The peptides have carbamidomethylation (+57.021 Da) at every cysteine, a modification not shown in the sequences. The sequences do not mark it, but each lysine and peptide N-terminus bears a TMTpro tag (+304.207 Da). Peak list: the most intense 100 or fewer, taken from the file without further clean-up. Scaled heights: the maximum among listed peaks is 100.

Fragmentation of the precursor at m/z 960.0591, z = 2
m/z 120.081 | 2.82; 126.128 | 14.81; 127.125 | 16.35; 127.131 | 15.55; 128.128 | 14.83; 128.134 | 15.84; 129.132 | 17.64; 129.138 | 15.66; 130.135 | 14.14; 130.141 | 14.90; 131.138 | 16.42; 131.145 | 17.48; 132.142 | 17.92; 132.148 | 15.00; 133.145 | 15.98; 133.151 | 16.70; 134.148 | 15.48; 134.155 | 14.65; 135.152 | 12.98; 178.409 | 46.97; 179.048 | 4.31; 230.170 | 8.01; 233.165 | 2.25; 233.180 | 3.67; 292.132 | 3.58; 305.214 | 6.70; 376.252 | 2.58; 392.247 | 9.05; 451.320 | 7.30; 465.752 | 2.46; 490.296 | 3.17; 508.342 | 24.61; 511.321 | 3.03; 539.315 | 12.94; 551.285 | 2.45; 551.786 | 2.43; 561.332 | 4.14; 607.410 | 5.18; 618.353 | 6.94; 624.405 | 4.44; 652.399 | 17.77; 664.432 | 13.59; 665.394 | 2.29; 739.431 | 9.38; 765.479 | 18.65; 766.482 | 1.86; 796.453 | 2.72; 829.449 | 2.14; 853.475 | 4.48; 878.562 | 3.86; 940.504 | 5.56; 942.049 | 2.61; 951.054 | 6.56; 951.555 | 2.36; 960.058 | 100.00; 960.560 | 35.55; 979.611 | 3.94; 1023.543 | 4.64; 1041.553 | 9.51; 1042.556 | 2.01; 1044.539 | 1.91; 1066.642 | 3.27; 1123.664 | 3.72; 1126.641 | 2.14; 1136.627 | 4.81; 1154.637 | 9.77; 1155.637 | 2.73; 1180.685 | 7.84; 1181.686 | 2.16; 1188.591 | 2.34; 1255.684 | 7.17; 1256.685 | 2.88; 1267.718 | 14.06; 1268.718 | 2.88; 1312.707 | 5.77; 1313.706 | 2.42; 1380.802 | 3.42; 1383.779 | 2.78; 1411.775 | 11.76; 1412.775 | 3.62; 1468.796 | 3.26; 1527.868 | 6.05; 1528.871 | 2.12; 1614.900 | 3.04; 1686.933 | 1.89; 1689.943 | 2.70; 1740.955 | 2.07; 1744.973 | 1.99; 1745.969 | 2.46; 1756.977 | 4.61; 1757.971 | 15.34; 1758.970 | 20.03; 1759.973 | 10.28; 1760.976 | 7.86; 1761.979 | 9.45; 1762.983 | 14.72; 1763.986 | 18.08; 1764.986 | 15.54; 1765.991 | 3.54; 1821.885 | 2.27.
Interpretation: SFISGGSTITGVGK
Conf.: confident, 99%
Chemical formula: C73[13C]14H145N17[15N]4O26
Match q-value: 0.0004
Protein: Hepatocyte growth factor receptor (MET, P08581)
Residues: 752-765
Protein's organism: Homo sapiens
Precursor neutral mass: 1918.104 Da
Order not fixed by the main ion series: none
Peak labels: y1 = 451.320, y2 = 508.342, y3 = 607.410, y4 = 664.432, y5 = 765.479, y6 = 878.562, y7 = 979.611, y8 = 1066.642, y9 = 1123.664, y10 = 1180.685, y11 = 1267.718, y12 = 1380.802, y13 = 1527.868, b1 = 392.247, b2 = 539.315, b3 = 652.399, b4 = 739.431, b5 = 796.453, b6 = 853.475, b7 = 940.504, b8 = 1041.553, b9 = 1154.637, b10 = 1255.684, b11 = 1312.707, b12 = 1411.775, b13 = 1468.796, b8-H2O = 1023.543, b9-H2O = 1136.627, a2 = 511.321, a3 = 624.405, a9 = 1126.641, a12 = 1383.779, precursor-H2O^2 = 951.054, precursor^2 = 960.058, imm F = 120.081, cleaved tag = 305.214, reporter ion = 126.128, reporter ion = 127.125, reporter ion = 127.131, reporter ion = 128.128, reporter ion = 128.134, reporter ion = 129.132, reporter ion = 129.138, reporter ion = 130.135, reporter ion = 130.141, reporter ion = 131.138, reporter ion = 131.145, reporter ion = 132.142, reporter ion = 132.148, reporter ion = 133.145, reporter ion = 133.151, reporter ion = 134.148, reporter ion = 134.155, reporter ion = 135.152, y5 iso1 = 766.482, precursor-H2O^2 iso1 = 951.555, precursor^2 iso1 = 960.560, b8 iso1 = 1042.556, b9 iso1 = 1155.637, y10 iso1 = 1181.686, b10 iso1 = 1256.685, y11 iso1 = 1268.718, b11 iso1 = 1313.706, b12 iso1 = 1412.775, y13 iso1 = 1528.871

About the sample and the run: Species sampled: Homo sapiens. Recorded for this sample: strain: HCT116; material: cell lysate; extract: soluble fraction after 48-58 °C heat gradient; multiplexed treatments: water control, O-acetyl-ADP-ribose, ADP-ribose, nicotinamide, NAD, AMP (1 mM each). Proteins were cut into peptides with trypsin. Instrument: Orbitrap Fusion Lumos (fragmentation by HCD).